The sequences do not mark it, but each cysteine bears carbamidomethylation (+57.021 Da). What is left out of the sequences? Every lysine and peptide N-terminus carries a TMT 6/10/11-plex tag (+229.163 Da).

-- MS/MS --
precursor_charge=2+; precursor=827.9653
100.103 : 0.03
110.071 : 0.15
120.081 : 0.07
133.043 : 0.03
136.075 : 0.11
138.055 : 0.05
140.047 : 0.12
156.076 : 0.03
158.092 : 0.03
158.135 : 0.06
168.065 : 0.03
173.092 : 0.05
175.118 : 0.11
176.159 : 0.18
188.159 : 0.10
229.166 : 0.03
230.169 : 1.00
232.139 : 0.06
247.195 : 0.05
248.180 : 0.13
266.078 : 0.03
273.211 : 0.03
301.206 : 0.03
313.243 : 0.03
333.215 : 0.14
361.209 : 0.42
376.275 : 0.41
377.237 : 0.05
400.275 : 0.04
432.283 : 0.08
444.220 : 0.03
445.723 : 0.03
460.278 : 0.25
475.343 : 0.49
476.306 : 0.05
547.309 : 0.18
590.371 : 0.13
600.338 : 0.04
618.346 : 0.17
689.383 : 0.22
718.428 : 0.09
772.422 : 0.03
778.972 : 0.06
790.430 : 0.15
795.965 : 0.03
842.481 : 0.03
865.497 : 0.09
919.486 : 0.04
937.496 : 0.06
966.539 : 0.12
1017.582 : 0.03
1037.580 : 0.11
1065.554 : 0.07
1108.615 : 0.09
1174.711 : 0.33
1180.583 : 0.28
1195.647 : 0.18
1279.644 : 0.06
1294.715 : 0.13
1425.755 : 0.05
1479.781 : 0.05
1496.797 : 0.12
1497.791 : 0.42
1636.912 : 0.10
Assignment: MVSAATFQDVK [99%]
Modifications: only the fixed ones
Elemental formula: C68[13C]8H125N15[15N]2O21S
Theoretical neutral mass: 1653.9166 Da
Matched intensity: 65%
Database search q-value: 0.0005
Taxon: Nematostella vectensis
Precursor neutral mass: 1653.916 Da
Peaks accounted for:
| m/z | ion |
|---|---|
| 376.275 | y1 |
| 475.343 | y2 |
| 590.371 | y3 |
| 718.428 | y4 |
| 865.497 | y5 |
| 966.539 | y6 |
| 1037.580 | y7 |
| 1108.615 | y8 |
| 1195.647 | y9 |
| 1294.715 | y10 |
| 361.209 | b1 |
| 460.278 | b2 |
| 547.309 | b3 |
| 618.346 | b4 |
| 689.383 | b5 |
| 790.430 | b6 |
| 937.496 | b7 |
| 1065.554 | b8 |
| 1180.583 | b9 |
| 1279.644 | b10 |
| 600.338 | b4-H2O |
| 772.422 | b6-H2O |
| 919.486 | b7-H2O |
| 333.215 | a1 |
| 432.283 | a2 |
| 173.092 | internal AT |
| 120.081 | imm F |
| 230.169 | tag ion |

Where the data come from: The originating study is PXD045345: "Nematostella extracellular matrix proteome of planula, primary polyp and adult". The sample was obtained from Nematostella vectensis. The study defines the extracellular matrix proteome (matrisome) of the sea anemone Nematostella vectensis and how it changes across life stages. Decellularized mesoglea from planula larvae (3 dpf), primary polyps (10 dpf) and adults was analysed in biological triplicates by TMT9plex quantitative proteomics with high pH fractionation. Sample conditions: material: decellularized mesoglea (extracellular matrix). Proteins were digested with trypsin. Instrument for these spectra: Q Exactive.